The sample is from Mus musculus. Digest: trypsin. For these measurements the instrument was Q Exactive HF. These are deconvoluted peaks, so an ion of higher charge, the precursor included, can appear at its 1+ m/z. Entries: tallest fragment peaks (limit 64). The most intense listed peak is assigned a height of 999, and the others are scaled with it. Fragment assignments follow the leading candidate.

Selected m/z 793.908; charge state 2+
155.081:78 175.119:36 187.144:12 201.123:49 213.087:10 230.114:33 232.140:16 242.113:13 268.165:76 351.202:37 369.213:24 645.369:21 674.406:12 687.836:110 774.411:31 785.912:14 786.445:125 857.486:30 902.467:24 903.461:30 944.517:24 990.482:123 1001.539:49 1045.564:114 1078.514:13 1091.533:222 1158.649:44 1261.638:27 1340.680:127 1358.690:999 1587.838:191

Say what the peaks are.
mz,ion
175.119,y1
645.369,y6
774.411,y7
903.461,y8
990.482,y9
1091.533,y10
1261.638,y12
1358.690,y13
1340.680,y13-H2O
201.123,a2
155.081,int(PG)
268.165,int(PGL)
369.213,int(PGLT)

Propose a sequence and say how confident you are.
* EVPGLTSEENGLSVR, 0.99

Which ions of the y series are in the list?
y1, y6, y7, y8, y9, y10, y12 and y13.

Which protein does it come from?
HBS1-like protein (Hbs1l, Q69ZS7), residues 173 to 187.

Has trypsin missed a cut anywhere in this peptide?
Zero missed sites.